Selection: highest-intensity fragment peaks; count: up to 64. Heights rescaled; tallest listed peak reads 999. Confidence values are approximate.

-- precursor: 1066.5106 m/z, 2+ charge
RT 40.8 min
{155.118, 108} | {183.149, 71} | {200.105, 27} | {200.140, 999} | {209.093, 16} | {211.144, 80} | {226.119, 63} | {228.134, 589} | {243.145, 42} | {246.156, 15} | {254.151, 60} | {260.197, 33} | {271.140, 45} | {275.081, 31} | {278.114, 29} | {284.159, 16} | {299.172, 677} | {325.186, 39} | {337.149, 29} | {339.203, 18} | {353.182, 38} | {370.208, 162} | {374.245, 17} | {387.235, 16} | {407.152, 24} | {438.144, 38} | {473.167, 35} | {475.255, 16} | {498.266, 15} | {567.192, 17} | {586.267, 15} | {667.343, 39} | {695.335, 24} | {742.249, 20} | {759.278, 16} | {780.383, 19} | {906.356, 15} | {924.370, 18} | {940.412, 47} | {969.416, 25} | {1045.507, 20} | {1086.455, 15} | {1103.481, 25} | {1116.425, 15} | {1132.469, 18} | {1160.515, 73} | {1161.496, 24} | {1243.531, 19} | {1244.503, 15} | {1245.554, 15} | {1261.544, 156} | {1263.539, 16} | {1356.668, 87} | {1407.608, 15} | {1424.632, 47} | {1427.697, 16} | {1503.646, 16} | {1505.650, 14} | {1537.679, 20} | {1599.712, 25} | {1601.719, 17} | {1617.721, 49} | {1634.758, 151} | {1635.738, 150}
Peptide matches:
  [+57.0215]-GIAAQPLYTGYC[+57.0215]NYENKI [likely, 75%]
Neutral mass: 2131.007 Da
Ion assignments: a(2) 200.14, b(3) 299.17, b(2) 228.13, b(4) 370.21, y(10) 1261.54, y(13) 1634.76, int(PL) 211.14, y(9) 1160.52, int(PL-CO) 183.15, int(QP) 226.12, y(13)-NH3 1617.72, y(11) 1424.63, y(7) 940.41, int(AAQ) 271.14, int(NK) 243.15, int(YC[+57.0215]N) 438.14, y(2) 260.20, int(C[+57.0215]N) 275.08, int(NY) 278.11, int(AQ) 200.11, y(8) 1103.48, int(PLYTGY) 695.34, y(12) 1537.68, y(6) 780.38, y(10)-H2O 1243.53, int(QPL) 339.20, y(3) 374.25, int(PLYT) 475.26, y(8)-NH3 1086.46, y(10)-NH3 1244.50, y(11)-NH3 1407.61, b(5) 498.27

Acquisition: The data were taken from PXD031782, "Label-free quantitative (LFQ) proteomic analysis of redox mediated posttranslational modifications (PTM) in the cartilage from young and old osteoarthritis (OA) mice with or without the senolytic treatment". Sampled organism(s): Mus musculus. Cleavage enzyme: trypsin. MS instrument: Q Exactive HF.